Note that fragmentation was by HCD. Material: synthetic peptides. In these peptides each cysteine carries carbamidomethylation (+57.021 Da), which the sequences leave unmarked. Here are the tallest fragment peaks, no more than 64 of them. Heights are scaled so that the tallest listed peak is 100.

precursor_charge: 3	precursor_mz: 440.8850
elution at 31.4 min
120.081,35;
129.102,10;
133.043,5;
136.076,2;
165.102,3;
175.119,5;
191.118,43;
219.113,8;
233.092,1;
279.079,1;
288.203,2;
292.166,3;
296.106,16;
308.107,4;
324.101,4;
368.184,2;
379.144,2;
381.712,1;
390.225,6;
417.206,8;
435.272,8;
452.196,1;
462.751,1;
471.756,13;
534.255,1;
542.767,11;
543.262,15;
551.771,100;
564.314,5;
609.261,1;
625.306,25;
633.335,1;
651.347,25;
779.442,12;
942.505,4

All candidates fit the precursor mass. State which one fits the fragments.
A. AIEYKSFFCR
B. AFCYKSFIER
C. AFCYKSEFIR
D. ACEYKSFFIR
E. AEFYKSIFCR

C - AFCYKSEFIR.

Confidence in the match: 99%
Matched peaks:
immonium F	120.081
immonium C(cam)	133.043
immonium Y	136.076
y1	175.119
a2	191.118
b2	219.113
y2	288.203
int(YK)	292.166
int(CY-CO)	296.106
int(FC)	308.107
int(CY)	324.101
y8 3+	368.184
b3	379.144
y6-NH3 2+	381.712
y6 2+	390.225
y9 3+	417.206
y3	435.272
int(CYK)	452.196
y7-H2O 2+	462.751
y7 2+	471.756
y8-H2O 2+	542.767
y8-NH3 2+	543.262
y8 2+	551.771
y4	564.314
y9 2+	625.306
y5-H2O	633.335
y5	651.347
y6	779.442
y7	942.505